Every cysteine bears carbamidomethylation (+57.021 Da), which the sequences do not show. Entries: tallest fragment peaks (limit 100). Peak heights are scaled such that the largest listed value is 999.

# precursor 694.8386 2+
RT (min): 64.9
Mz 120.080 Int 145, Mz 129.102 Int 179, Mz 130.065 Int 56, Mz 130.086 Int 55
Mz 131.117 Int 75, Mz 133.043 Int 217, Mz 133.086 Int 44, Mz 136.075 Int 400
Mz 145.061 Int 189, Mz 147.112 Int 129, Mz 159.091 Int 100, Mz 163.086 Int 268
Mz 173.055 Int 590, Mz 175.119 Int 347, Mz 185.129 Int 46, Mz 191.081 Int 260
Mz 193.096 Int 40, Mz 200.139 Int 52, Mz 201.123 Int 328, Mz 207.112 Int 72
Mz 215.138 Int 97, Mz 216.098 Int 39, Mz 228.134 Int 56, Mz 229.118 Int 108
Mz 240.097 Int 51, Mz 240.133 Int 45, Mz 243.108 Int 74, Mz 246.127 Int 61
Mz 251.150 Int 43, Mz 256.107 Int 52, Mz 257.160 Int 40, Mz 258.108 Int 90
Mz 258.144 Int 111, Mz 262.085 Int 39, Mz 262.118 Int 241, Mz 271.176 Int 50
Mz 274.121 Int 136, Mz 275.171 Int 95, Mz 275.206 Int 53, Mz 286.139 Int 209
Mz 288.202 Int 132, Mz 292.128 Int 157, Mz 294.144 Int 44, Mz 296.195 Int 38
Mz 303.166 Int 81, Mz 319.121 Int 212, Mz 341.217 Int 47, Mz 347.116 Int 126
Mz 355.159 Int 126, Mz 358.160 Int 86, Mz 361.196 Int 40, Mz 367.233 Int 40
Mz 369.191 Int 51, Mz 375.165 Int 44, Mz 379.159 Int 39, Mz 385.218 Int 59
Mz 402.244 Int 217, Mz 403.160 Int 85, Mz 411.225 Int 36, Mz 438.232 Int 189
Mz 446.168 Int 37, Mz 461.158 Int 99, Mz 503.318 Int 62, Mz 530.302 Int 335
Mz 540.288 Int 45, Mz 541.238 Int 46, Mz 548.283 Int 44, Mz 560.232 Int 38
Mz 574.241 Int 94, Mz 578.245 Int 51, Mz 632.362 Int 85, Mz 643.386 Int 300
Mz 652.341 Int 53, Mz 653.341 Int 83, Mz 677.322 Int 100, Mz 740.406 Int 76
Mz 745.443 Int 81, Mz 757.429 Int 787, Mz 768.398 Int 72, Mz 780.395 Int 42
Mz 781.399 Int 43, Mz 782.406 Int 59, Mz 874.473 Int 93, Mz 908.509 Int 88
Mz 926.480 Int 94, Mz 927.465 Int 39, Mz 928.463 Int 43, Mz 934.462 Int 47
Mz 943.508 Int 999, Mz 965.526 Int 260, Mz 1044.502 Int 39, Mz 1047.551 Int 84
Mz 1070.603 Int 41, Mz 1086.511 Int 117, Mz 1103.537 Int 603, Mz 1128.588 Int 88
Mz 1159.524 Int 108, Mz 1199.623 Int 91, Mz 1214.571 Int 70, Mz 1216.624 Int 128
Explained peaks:
m/z 175.119: y(1)
m/z 288.202: y(2)
m/z 402.244: y(3)
m/z 530.302: y(4)
m/z 643.386: y(5)
m/z 757.429: y(6)
m/z 943.508: y(7)
m/z 1103.537: y(8)
m/z 1216.624: y(9)
m/z 173.055: b(1)
m/z 286.139: b(2)
m/z 446.168: b(3)
m/z 271.176: y(2)-NH3
m/z 385.218: y(3)-NH3
m/z 740.406: y(6)-NH3
m/z 926.480: y(7)-NH3
m/z 1086.511: y(8)-NH3
m/z 145.061: a(1)
m/z 258.144: a(2)
m/z 200.139: int NL-CO
m/z 228.134: int NL
m/z 243.108: int QN
m/z 246.127: int IC-CO
m/z 274.121: int IC
m/z 319.121: int CW-CO
m/z 347.116: int CW
m/z 461.158: int CWN
m/z 574.241: int ICWN
m/z 133.043: imm(C(cam))
m/z 159.091: imm(W)
Hits:
  (carb)-EICWNLQNIR - near certain
Calculated mass: 1387.6667 Da
Precursor error: -2.9 ppm
Backbone bonds with an ion: 9 of 9
Species: Homo sapiens
Order taken from the database: none

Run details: The sample is from Homo sapiens. Sample conditions: clinical group: histologically normal; time: adult; material: CD4+ T cells; extract: basic reversed-phase peptide fractionation; method: basic reversed-phase fractionation, LTQ Orbitrap Elite; fraction: 24. Cleaved with trypsin. Spectra were acquired by HCD fragmentation.